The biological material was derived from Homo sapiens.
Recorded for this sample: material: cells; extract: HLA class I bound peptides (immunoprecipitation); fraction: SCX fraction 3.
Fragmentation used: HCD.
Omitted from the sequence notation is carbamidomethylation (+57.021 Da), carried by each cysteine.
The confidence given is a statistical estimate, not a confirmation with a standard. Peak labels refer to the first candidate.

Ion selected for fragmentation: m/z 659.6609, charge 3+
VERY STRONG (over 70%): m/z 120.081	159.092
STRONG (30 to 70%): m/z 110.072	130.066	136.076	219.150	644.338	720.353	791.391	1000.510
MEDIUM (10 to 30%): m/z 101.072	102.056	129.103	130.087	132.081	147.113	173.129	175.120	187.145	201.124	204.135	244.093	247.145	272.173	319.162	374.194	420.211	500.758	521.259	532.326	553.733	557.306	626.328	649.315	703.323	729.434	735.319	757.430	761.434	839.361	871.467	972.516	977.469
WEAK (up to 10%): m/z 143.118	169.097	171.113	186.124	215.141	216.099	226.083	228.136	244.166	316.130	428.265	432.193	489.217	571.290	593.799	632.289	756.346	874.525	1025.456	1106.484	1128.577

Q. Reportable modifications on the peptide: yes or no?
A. Yes, report deamidation on Q5.

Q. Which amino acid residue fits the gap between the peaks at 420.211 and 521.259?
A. The gap equals 101.048 and corresponds to threonine (T), which has a residue mass of 101.048.

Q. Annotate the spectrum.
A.
- y1 +K, 147.113
- y2 +G, 204.135
- y3 +D, 319.162
- y4 +T, 420.211
- y5 +T, 521.259
- y6 +Q, 649.315
- y7 +A, 720.353
- y8 +A, 791.391
- y9 +W, 977.469
- b4, 428.265
- b5 +Q(deam), 557.306
- b6 +S, 644.338
- b7 +I, 757.430
- b8 +N, 871.467
- b9 +E, 1000.510
- b9^2+, 500.758
- b10^2+ +W, 593.799
- y1-H2O, 129.103
- y1-NH3, 130.087
- y2-H2O, 186.124
- y6-NH3, 632.289
- y7-NH3, 703.323
- b6-H2O, 626.328
- a9, 972.516
- int(SI-CO), 173.129
- int(SI), 201.124
- int(NE-CO), 216.099
- int(NE-H2O), 226.083
- int(IN), 228.136
- int(NE), 244.093
- int(EW), 316.130
- imm(Q), 101.072
- imm(E), 102.056
- imm(W), 159.092

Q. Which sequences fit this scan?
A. RSALQ(deam)SINEWAAQTTDGK
P(correct): 99%
Other possibilities: -